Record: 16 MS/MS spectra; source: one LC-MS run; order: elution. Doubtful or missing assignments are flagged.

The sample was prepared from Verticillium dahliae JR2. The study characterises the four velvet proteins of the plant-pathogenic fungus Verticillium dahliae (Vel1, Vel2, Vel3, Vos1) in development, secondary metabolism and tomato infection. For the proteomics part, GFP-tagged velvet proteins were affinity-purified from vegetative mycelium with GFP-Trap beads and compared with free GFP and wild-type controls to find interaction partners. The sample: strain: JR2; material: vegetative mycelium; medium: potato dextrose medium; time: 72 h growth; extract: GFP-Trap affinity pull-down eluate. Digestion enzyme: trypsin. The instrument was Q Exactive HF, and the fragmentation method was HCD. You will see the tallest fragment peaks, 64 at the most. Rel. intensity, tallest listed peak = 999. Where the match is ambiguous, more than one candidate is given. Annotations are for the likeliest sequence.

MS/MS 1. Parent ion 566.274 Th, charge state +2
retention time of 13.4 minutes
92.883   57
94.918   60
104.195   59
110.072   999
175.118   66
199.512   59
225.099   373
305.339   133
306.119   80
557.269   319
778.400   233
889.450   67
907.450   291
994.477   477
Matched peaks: 175.12: y1, 778.40: y8, 907.45: y9, 994.48: y10, 225.10: b2, 889.45: y9-H2O, 557.27: precursor-H2O^2+, 110.07: Imm-H
Candidates:
  HSESSGASITR (fairly confident)
Chemical formula: C44H74N16O19
Matched intensity: 86%
Source protein: Large ribosomal subunit protein uL3 (BJF96_g443, A0A2J8CI74)
Location: 137-147
Neutral mass: 1130.533 Da

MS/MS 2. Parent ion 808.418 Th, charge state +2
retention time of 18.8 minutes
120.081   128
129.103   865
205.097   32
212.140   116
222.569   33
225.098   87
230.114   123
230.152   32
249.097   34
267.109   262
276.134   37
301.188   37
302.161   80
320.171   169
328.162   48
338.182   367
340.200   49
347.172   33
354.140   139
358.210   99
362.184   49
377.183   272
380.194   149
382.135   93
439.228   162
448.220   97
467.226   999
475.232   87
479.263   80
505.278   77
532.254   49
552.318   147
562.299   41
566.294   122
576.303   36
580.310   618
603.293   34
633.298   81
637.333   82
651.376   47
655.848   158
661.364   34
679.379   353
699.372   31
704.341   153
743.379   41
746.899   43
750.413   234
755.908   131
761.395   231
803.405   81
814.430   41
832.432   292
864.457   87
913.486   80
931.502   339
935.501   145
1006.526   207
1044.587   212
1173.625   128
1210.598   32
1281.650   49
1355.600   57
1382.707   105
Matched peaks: none
Candidates: none found
Neutral mass: 1614.821 Da

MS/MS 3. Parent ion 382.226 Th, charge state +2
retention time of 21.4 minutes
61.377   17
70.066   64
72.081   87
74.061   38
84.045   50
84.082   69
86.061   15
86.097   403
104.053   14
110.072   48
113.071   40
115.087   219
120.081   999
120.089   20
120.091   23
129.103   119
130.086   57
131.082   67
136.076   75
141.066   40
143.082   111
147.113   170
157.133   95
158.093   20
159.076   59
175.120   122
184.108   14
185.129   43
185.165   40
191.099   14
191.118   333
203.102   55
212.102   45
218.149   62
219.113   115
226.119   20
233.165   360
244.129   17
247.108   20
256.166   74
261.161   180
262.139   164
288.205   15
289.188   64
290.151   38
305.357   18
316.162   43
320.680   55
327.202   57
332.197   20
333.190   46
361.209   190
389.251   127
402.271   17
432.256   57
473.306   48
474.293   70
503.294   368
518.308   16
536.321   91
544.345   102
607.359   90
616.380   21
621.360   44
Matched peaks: 175.12: y1, 333.19: y3, 432.26: y4, 503.29: y5, 616.38: y6, 261.16: b2, 332.20: b3, 158.09: y1-NH3, 316.16: y3-NH3, 233.17: a2, 131.08: internal SA-CO, 141.07: internal SA-H2O, 157.13: internal LA-CO, 159.08: internal SA, 185.13: internal LA, 72.08: Imm-V, 86.10: Imm-L/I, 120.08: Imm-F
Candidates:
  FLAVSAR (leaning)
Neutral mass: 762.437 Da

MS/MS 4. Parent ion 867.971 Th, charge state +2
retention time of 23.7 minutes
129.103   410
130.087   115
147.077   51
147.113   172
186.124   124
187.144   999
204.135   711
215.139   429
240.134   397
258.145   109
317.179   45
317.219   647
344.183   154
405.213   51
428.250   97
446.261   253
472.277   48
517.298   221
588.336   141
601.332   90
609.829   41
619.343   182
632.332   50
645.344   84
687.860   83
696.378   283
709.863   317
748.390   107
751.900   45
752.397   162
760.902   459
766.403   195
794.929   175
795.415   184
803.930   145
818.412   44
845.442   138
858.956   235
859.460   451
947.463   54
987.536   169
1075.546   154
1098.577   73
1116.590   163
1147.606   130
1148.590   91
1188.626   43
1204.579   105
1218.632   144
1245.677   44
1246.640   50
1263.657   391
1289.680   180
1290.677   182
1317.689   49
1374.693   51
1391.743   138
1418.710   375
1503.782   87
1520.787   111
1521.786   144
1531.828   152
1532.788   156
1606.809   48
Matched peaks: none
Candidates: none found
Neutral mass: 1733.927 Da

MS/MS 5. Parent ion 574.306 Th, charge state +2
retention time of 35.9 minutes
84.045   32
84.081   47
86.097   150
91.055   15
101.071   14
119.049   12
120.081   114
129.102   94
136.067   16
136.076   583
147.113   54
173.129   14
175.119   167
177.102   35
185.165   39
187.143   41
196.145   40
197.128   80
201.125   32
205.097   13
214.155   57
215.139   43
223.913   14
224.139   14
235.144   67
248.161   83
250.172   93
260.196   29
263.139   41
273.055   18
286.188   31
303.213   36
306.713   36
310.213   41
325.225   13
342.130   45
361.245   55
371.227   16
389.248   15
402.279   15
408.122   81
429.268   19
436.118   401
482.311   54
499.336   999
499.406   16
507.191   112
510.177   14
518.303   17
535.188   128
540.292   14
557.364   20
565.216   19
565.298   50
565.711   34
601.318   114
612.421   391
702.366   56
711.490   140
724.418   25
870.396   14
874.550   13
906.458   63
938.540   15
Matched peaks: 147.11: y1, 260.20: y2, 601.32: y5, 702.37: y6, 906.46: y8, 129.10: y1-H2O, 371.23: y3-H2O, 224.14: b2-H2O, 870.40: b8-H2O, 101.07: a1, 214.16: a2, 565.30: precursor-H2O^2+, 84.05: Imm-E-H2O, 84.08: Imm-K-NH3, 86.10: Imm-L/I, 120.08: Imm-F
Candidates:
  QLGFTPDEIK (leaning)
Neutral mass: 1146.597 Da

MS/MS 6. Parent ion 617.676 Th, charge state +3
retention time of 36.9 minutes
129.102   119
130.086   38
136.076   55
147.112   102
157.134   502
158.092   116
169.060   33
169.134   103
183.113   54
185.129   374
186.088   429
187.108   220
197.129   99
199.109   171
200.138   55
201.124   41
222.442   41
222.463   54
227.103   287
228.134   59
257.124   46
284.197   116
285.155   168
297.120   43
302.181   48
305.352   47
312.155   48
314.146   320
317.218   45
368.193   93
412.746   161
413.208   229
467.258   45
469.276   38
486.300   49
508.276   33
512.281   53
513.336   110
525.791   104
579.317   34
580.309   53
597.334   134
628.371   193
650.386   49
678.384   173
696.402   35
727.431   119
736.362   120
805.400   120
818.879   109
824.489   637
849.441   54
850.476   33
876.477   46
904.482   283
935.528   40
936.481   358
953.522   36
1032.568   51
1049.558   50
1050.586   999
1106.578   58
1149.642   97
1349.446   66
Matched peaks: none
Candidates: unidentified
Neutral mass: 1850.006 Da

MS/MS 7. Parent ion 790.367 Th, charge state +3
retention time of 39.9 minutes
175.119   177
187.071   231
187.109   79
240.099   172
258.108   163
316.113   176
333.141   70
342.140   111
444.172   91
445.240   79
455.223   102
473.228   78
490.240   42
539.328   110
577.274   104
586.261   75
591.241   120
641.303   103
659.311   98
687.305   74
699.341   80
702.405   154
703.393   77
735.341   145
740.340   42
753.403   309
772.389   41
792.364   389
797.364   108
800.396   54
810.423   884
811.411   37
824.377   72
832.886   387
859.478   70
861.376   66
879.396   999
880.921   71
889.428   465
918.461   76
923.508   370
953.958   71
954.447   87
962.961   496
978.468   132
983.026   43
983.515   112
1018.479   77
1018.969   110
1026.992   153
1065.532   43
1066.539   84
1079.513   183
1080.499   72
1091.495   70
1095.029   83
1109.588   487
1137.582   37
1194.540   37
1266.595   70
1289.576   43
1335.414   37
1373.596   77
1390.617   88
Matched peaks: none
Candidates: unknown
Neutral mass: 2368.079 Da

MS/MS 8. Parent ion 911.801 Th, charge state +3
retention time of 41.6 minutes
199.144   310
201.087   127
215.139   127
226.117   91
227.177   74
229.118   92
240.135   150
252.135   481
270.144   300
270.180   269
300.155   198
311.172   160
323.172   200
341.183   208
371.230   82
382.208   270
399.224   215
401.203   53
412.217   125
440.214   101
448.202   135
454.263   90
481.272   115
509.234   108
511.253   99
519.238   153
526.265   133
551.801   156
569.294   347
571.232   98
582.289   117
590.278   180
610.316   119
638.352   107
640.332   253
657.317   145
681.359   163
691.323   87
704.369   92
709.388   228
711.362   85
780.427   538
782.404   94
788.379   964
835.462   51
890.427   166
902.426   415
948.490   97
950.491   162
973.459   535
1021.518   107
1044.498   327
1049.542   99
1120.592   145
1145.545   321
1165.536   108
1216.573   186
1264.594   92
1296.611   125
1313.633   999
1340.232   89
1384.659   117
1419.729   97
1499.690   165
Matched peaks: none
Candidates: none found
Neutral mass: 2732.381 Da

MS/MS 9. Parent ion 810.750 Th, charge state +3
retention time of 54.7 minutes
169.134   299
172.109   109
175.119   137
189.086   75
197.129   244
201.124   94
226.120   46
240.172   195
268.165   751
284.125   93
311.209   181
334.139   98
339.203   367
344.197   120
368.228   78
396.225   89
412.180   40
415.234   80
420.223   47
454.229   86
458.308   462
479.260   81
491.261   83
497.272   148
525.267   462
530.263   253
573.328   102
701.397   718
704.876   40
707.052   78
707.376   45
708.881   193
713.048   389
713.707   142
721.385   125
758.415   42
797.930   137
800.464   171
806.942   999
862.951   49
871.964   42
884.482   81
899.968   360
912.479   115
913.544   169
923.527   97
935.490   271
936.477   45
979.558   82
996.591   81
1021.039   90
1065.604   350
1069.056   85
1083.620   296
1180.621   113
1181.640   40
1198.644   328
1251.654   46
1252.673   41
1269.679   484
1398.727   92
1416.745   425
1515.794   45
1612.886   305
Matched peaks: none
Candidates: unassigned
Neutral mass: 2429.228 Da

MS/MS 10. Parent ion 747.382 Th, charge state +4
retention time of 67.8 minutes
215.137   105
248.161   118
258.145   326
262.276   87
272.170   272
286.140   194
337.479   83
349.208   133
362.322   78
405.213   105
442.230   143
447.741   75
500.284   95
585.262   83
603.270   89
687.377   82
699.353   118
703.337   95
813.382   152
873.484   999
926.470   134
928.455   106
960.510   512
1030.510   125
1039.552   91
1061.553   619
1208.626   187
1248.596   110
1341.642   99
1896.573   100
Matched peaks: none
Candidates: no reliable match
Neutral mass: 2985.499 Da

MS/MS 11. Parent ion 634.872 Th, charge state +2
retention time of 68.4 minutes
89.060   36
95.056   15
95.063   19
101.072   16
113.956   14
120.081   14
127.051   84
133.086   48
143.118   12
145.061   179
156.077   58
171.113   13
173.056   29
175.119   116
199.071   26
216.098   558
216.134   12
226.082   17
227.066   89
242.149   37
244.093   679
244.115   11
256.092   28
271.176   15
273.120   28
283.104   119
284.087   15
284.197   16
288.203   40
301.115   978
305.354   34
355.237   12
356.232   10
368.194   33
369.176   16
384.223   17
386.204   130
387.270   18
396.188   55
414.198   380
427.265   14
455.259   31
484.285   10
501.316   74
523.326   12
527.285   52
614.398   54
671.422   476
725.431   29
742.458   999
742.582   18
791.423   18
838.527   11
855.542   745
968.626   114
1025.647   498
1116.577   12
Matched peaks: none
Candidates: no peptide assigned
Neutral mass: 1267.729 Da

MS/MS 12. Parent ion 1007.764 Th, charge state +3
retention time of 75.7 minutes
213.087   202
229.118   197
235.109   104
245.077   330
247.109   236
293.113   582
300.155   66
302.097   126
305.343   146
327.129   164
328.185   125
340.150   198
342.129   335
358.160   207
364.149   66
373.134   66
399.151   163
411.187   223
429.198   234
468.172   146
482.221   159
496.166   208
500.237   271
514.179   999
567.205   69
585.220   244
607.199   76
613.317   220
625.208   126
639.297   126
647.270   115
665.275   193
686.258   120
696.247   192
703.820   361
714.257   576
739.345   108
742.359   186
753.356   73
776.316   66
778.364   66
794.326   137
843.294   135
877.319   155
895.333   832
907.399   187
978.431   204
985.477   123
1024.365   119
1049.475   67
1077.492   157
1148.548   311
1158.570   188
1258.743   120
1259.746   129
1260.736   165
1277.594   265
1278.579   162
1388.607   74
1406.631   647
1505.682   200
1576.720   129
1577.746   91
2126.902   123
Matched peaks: none
Candidates: no confident match
Neutral mass: 3020.270 Da

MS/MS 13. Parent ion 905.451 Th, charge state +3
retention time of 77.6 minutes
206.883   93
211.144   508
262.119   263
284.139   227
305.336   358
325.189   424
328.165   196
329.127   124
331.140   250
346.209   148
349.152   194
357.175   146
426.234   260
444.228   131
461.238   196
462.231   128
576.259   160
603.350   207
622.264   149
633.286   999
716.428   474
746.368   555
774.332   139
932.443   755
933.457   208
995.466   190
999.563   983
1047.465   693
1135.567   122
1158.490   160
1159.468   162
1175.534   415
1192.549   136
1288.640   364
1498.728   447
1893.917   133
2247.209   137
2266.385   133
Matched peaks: none
Candidates: unassigned
Neutral mass: 2713.331 Da

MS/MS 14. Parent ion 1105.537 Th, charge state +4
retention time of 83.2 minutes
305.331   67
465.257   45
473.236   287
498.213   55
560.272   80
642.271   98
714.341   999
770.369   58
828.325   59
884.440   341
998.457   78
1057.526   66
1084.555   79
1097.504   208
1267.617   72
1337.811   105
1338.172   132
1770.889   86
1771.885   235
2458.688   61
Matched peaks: none
Candidates: unassigned
Neutral mass: 4418.119 Da

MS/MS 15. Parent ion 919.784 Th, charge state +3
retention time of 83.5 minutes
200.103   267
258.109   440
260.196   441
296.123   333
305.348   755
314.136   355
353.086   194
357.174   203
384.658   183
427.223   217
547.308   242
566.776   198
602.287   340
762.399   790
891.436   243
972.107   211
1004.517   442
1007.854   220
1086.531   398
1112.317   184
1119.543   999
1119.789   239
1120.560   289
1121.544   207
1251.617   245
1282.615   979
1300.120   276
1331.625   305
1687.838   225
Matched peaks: none
Candidates: unknown
Neutral mass: 2756.330 Da

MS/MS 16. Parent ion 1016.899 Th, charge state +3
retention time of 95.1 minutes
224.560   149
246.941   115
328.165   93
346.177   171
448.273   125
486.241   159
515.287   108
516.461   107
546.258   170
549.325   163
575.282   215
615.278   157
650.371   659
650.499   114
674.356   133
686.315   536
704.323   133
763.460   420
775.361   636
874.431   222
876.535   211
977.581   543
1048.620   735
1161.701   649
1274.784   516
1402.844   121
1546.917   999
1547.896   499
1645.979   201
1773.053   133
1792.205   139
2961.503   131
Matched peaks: none
Candidates: unknown
Neutral mass: 3047.675 Da